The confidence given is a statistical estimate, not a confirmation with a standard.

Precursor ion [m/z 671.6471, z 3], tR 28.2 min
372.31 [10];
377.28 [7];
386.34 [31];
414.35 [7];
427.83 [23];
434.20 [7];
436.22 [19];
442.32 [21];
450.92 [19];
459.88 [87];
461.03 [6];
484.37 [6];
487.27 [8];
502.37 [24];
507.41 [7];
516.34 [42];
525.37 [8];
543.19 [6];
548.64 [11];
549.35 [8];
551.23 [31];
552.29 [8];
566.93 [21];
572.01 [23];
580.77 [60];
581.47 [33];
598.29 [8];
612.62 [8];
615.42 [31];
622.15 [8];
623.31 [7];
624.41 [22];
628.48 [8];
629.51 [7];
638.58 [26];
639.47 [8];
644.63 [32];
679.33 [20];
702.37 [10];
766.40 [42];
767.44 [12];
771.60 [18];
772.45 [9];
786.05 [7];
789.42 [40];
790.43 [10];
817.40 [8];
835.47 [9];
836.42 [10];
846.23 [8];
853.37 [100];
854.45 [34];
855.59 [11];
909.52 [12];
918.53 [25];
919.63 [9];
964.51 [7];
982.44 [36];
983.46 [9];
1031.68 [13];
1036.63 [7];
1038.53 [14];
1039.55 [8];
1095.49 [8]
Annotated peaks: 853.37 -> y(7), 459.88 -> b(5)++, 580.77 -> b(7)++, 516.34 -> b(6)++, 766.40 -> y(6), 789.42 -> b(11)++, 982.44 -> y(8), 854.45 -> y(7) 13C, 615.42 -> b(8)-H2O++, 386.34 -> b(4)++, 551.23 -> y(4), 918.53 -> b(5), 572.01 -> b(7)-H2O++, 624.41 -> b(8)++, 442.32 -> b(1), 679.33 -> y(5), 436.22 -> y(3), 771.60 -> b(4), 1031.68 -> b(6), 767.44 -> y(6) 13C, 548.64 -> y(9)++, 983.46 -> y(8) 13C, 772.45 -> b(4) 13C, 919.63 -> b(5) 13C, 622.15 -> y(10)++, 552.29 -> y(4) 13C, 628.48 -> a(3), 1095.49 -> y(9), 525.37 -> b(2)-H2O, 964.51 -> y(8)-H2O, 414.35 -> a(1)
ID: (+304.21)-HTLDM(+15.99)LESSQDNM(+15.99)R
Est. probability: 0.99
Modifications: an iTRAQ 8-plex tag on the N-terminus, oxidation on M5 and oxidation on M13
Monoisotopic mass: 2011.9246 Da
Error: -2.5 ppm
Order not fixed by the main ion series: T2-D4, N12-R14

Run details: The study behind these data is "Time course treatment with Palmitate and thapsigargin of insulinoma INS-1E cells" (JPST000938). The sample was prepared from Rattus rattus. Conditions of this sample: material: INS-1E insulinoma cells; strain: INS-1E. The proteins had been digested by trypsin. Acquisition details: instrument LTQ Orbitrap Velos, fragmentation CID. Fragment tolerance: 0.5 m/z.